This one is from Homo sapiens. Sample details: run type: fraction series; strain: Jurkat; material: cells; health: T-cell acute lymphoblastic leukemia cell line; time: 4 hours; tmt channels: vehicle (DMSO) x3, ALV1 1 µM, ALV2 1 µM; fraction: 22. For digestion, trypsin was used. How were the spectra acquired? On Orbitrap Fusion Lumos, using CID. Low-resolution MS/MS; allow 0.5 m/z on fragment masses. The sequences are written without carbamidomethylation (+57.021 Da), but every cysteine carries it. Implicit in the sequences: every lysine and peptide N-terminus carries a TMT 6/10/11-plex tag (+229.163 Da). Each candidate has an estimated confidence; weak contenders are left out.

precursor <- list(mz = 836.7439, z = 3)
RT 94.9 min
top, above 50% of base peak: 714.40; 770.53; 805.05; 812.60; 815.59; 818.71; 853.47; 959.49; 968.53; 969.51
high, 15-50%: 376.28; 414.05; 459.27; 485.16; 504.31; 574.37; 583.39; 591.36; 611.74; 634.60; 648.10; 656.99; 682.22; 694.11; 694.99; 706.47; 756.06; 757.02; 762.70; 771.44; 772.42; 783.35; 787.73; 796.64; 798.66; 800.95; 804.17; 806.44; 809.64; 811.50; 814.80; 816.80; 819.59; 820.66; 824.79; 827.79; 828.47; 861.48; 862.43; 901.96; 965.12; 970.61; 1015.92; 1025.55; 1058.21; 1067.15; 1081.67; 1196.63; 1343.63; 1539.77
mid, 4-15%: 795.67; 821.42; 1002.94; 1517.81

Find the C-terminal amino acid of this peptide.
Lysine, written K.

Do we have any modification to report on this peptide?
Yes, report oxidation on M9.

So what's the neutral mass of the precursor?
That works out to 2507.210 Da: (m/z − 1.00728) × 3.

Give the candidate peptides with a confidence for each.
IACHEEPVM[Oxidation]DLDFDSQK (0.99)

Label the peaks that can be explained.
376.28 y1 | 485.16 b6 2+ or y6 2+ | 504.31 y2 | 583.39 b8 2+ | 591.36 y3 | 648.10 b9-H2O 2+ | 656.99 b9 2+ | 706.47 y4 | 714.40 b10 2+ | 770.53 y11 2+ | 828.47 b12 2+ | 853.47 y5 | 901.96 b13 2+ | 959.49 b14 2+ | 968.53 y6 | 969.51 b6 | 970.61 b6 M+1 | 1002.94 b15 2+ | 1058.21 b16-H2O 2+ | 1067.15 b16 2+ | 1081.67 y7 | 1196.63 y8 | 1343.63 y9 | 1539.77 y11